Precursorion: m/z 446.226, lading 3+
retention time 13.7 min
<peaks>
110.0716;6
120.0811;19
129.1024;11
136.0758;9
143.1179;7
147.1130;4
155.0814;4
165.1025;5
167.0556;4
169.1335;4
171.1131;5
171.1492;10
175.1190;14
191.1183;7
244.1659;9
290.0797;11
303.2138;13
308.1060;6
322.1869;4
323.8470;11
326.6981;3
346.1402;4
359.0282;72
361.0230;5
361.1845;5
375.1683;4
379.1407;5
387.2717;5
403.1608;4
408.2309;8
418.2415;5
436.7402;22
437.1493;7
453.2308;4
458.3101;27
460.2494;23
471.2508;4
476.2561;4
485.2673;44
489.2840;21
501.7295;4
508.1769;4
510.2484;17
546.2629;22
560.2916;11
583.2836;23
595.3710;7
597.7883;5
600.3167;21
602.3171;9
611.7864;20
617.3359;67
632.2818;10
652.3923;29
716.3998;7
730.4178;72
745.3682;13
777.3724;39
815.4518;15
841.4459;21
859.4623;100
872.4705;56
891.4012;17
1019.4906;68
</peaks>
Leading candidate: VAFC(+57.02)EIQADRK
Probability correct: 99%
Backbone bonds with an ion: 9 of 10
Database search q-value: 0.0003
Precursor neutral mass: 1335.656 Da
Order not shown by the fragments: V1-A2
Assigned peaks: 859.4623 = y7, 730.4178 = y6, 1019.4906 = y8, 617.3359 = y5, 841.4459 = y7-18, 489.2840 = y4, 600.3167 = y5-17, 120.0811 = imm F, 510.2484 = y8^2, 303.2138 = y2, 290.0797 = C(+57.02)E internal, 129.1024 = y1-18, 437.1493 = FC(+57.02)E internal, 143.1179 = a2, 308.1060 = FC(+57.02) internal, 418.2415 = y3, 379.1407 = AFC(+57.02) internal, 171.1131 = b2, 147.1130 = y1, 501.7295 = y8-17^2

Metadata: Organism(s): Polytomella sp. SAG 198.80. Sample conditions: strain: SAG 198.80; material: cells; medium: HBP medium with butyrate (1 gC/L); time: exponential growth phase. Protease for the digest: trypsin. Tandem mass spectra were obtained on Q Exactive HF.